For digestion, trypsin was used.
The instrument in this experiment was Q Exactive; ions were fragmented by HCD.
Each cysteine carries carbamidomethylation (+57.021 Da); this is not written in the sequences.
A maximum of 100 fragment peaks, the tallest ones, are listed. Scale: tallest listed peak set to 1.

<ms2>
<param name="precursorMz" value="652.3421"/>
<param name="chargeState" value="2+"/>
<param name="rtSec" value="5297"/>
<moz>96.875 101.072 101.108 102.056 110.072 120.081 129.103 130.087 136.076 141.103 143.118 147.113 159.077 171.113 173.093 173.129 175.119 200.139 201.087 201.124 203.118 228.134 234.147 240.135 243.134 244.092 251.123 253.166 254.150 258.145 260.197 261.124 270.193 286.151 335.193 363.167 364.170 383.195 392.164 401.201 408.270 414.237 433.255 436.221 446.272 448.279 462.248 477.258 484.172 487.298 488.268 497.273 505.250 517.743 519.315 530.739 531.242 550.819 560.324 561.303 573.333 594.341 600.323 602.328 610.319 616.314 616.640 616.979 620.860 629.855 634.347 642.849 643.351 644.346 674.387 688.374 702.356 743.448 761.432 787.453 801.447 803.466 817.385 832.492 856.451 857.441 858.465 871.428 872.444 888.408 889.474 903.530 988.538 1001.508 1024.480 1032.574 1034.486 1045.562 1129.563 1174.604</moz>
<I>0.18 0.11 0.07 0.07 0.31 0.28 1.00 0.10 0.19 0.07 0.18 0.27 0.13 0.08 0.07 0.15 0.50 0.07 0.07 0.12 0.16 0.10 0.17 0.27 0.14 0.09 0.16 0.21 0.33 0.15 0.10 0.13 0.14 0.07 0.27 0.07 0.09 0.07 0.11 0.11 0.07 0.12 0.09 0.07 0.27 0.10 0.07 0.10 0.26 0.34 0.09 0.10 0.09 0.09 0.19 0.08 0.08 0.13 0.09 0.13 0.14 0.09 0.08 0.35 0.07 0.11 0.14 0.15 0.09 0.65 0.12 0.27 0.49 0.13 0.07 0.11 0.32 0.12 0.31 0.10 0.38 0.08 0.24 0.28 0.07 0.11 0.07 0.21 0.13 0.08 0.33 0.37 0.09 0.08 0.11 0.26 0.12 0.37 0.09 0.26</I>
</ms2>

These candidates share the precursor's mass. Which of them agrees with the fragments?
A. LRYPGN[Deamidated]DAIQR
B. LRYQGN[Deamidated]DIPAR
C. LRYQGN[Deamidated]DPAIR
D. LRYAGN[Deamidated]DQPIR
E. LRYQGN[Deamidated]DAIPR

(A)

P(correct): 99%
Fragment assignments: 101.072 imm. Q, 136.076 imm. Y, 175.119 y1+, 253.166 b2-NH3+, 270.193 b2+, 286.151 y2-NH3+, 433.255 b3+, 436.221 y8++, 487.298 y4+, 517.743 y9++, 602.328 y5+, 702.356 b6+, 817.385 b7+, 871.428 y8+, 1001.508 b9+, 1034.486 y9+, 1129.563 b10+